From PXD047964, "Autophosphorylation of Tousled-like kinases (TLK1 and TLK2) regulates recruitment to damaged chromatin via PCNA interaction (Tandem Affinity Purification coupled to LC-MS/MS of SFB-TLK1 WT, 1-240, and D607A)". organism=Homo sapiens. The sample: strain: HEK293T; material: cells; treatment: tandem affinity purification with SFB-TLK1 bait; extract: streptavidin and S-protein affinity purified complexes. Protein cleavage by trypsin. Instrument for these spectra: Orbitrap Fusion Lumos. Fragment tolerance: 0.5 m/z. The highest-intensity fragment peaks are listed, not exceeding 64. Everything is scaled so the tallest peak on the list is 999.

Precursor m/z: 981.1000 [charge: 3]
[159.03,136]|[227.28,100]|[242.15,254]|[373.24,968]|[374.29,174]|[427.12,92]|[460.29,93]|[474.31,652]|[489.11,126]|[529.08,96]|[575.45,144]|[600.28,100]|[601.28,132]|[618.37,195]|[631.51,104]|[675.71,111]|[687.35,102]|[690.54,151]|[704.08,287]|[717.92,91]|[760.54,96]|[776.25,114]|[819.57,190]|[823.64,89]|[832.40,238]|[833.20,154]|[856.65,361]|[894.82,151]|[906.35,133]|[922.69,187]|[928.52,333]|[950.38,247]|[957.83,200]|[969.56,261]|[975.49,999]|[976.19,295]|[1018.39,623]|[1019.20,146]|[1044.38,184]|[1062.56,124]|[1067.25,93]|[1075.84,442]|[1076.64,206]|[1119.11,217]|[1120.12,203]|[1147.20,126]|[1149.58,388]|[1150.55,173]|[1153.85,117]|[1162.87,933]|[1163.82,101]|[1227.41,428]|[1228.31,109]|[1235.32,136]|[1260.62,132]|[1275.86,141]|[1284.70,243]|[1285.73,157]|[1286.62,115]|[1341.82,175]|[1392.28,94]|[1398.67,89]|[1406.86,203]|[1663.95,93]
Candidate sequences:
- ASTNN[Deamidated]ESSN[Deamidated]HSFGSLGSLSDKESETPEK (prob. 0.85)
- ASTN[Deamidated]NESSN[Deamidated]HSFGSLGSLSDKESETPEK (prob. 0.10)
Molecular formula: C119H185N33O54; Mass error: +1.3 ppm; Protein match: Serine/threonine-protein kinase tousled-like 1 (TLK1, Q9UKI8); Residues: 87-114; Stretches of unproven order: G13-S14, S17-L18, D20-K21, S23-E24, P26-K28
Ions assigned (top candidate):
975.49 → precursor-H2O(3+)
373.24 → y3
1162.87 → y22(2+)
474.31 → y4
1018.39 → y19(2+)
1075.84 → y20(2+)
1227.41 → y23(2+)
1149.58 → y10
928.52 → y26(3+)
704.08 → y13(2+)
242.15 → b3-H2O
1284.70 → y24(2+)
832.40 → y16(2+)
1119.11 → y21(2+)
1406.86 → y13
957.83 → y27(3+)
618.37 → b6
819.57 → y7
1044.38 → b10
1341.82 → y25(2+)
1150.55 → y10 M+1
690.54 → y6
575.45 → y10(2+)
159.03 → b2
906.35 → y17(2+)
1260.62 → b12-H2O
601.28 → b6-NH3
489.11 → b5
1062.56 → y9
1153.85 → y22-H2O(2+)
675.71 → y12(2+)
687.35 → b7-H2O
600.28 → b6-H2O
760.54 → y14(2+)
1392.28 → y26(2+)
1663.95 → y16
823.64 → b24(3+) or y16-H2O(2+)